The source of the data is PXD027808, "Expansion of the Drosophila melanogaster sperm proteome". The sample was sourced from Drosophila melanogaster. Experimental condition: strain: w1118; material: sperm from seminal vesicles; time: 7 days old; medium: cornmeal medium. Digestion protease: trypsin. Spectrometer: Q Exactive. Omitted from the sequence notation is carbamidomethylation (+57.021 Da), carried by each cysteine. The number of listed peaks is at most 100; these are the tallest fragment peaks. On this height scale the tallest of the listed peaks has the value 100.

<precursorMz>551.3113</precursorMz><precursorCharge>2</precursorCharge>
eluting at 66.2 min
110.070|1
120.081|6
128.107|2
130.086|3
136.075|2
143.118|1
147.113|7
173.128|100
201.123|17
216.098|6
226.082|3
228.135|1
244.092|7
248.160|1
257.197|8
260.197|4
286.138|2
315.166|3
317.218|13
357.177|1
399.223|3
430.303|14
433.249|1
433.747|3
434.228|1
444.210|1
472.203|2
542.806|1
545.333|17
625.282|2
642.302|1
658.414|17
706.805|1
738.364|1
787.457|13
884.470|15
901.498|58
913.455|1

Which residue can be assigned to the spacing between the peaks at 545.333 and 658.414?
The gap equals 113.081 and corresponds to leucine or isoleucine (L/I), which has a residue mass of 113.084.

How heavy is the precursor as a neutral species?
1100.608 Da, where the mass equals 2 times (m/z − 1.00728).

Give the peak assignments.
147.113: y(1) +K | 260.197: y(2) +L | 317.218: y(3) +G | 430.303: y(4) +L | 545.333: y(5) +D | 658.414: y(6) +L | 787.457: y(7) +E | 901.498: y(8) +N | 201.123: b(2) +SL | 315.166: b(3) +N | 444.210: b(4) +E | 130.086: y(1)-NH3 | 884.470: y(8)-NH3 | 173.128: a(2) | 216.098: int NE-CO | 226.082: int NE-H2O | 228.135: int LN | 244.092: int NE | 286.138: int DLG | 357.177: int LNE | 399.223: int LDLG | 472.203: int NELD

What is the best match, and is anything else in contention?
* SLNELDLGLK | 99%

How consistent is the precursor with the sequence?
The calculated m/z is 551.3111, so the error is +0.3 ppm.

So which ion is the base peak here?
For m/z 173.128, the assignment is a(2): the first 2 residues (SL), charge 1+, minus CO.

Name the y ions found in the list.
y1, y2, y3, y4, y5, y6, y7 and y8.